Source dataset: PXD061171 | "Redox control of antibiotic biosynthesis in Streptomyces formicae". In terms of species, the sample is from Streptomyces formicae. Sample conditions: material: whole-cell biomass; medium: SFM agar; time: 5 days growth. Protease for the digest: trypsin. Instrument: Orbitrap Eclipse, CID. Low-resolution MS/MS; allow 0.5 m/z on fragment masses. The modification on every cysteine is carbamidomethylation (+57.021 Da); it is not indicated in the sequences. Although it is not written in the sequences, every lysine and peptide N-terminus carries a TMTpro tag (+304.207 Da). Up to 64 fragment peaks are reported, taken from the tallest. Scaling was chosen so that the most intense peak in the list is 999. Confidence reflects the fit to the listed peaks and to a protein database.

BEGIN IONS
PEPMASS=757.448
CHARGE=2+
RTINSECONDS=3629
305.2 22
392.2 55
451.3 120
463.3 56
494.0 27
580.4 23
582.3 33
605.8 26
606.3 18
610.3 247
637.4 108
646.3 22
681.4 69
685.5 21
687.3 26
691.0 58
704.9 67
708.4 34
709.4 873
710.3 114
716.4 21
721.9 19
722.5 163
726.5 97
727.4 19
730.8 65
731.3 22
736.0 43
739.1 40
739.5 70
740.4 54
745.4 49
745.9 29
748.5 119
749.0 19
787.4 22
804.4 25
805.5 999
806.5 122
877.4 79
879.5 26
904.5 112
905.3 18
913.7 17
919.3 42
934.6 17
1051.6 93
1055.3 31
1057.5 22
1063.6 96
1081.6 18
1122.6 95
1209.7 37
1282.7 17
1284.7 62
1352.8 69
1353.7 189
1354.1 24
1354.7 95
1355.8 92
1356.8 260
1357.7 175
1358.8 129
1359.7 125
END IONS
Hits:
* SAFVPAGEK: very strong, 99%
Modified residues: only the fixed ones | Cleavages seen: 8 of 8 | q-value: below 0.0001 | Protein: Mannose-6-phosphate isomerase (KY5_3190c, A0A291Q9G4) | Taxon: Streptomyces formicae
Fragment annotation:
- 805.5: y5
- 709.4: b4
- 610.3: b3
- 451.3: y1
- 748.5: precursor-18^2
- 710.3: b4 isotope
- 904.5: y6
- 637.4: y3
- 1063.6: b8
- 1122.6: y8
- 1051.6: y7
- 877.4: b6
- 681.4: a4
- 463.3: b2
- 392.2: b1
- 708.4: y4
- 582.3: a3
- 580.4: y2
- 787.4: y5-18
- 905.3: y6 isotope
- 934.6: b7